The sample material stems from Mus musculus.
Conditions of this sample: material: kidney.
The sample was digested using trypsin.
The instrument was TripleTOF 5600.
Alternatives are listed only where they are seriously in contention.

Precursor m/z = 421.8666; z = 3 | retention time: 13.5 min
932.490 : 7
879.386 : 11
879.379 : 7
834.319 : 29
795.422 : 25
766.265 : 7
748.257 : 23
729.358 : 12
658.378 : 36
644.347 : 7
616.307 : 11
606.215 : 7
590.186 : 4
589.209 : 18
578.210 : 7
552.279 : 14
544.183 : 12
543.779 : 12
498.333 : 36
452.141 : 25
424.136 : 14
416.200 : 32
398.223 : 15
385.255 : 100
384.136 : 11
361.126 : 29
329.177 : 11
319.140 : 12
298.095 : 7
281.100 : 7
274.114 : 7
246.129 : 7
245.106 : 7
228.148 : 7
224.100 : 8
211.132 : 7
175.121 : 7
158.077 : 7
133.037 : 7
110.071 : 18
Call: C(cam)GNHHC(cam)IPLR - 99%
PTMs: carbamidomethylation on C1 and carbamidomethylation on C6 | Theoretical neutral mass: 1262.5761 Da | Precursor mass error: +1.5 ppm | Explained intensity: 48% | Bonds covered: 7 of 9 | Precursor neutral mass: 1262.578 Da | Order not fixed by the main ion series: G2-N3, P8-L9
Peaks accounted for: 175.12 (y1); 385.26 (y3); 498.33 (y4); 658.38 (y5); 795.42 (y6); 398.22 (y6^2); 932.49 (y7); 552.28 (y9^2); 606.22 (b5); 766.27 (b6); 452.14 (b4-17); 298.10 (int. HC(cam)); 110.07 (H immonium)